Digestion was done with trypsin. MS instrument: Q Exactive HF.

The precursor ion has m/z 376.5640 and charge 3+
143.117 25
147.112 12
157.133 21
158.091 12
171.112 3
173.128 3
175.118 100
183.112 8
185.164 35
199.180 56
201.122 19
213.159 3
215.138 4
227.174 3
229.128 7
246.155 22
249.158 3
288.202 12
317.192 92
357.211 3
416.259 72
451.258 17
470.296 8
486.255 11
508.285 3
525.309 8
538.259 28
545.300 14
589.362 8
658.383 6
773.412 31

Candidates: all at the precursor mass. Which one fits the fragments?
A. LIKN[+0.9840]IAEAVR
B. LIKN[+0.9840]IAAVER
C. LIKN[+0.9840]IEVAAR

Candidate C: LIKN[+0.9840]IEVAAR. For the b and y ions, the match counts are 7 for A, 7 for B and 10 for C.

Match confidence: firm
Peak identities: 143.117 (internal VA-28); 158.091 (y1-17); 171.112 (internal VA); 175.118 (y1); 199.180 (a2); 227.174 (b2); 229.128 (y2-17); 246.155 (y2); 317.192 (y3); 357.211 (internal IKN[+0.9840]); 416.259 (y4); 451.258 (y8^2); 470.296 (b4); 486.255 (internal KN[+0.9840]IE); 545.300 (y5); 658.383 (y6); 773.412 (y7)